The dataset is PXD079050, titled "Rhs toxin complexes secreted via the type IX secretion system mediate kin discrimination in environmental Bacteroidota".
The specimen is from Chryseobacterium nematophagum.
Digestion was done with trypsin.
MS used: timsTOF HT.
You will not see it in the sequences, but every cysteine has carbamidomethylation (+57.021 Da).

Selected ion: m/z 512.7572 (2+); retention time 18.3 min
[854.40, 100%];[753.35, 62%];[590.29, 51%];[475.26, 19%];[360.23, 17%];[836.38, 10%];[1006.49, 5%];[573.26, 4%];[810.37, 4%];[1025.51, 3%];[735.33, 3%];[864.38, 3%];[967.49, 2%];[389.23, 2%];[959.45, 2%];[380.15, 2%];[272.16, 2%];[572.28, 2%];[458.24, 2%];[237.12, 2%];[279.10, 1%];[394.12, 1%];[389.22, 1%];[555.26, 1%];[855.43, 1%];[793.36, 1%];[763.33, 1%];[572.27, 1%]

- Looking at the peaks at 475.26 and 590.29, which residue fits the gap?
  Peak-to-peak difference 115.03; matches aspartate (D), residue mass 115.03.

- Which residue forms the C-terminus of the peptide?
  Arginine (R).

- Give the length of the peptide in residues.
  Length: 9 residues.

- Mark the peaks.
  b3 at 272.16, int YD at 279.10, y3 at 360.23, int TYD at 380.15, int YDD at 394.12, y4 at 475.26, y5-18 at 572.28, y5-17 at 573.26, y5 at 590.29, y6 at 753.35, y7-18 at 836.38, y7 at 854.40, y8 at 967.49

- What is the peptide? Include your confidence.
  GITYDDKGR
Estimated confidence: 0.99
Alternatives: none in contention

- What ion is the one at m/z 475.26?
  Peak at m/z 475.26, assigned y4: the last 4 residues (DKGR), charge 1+.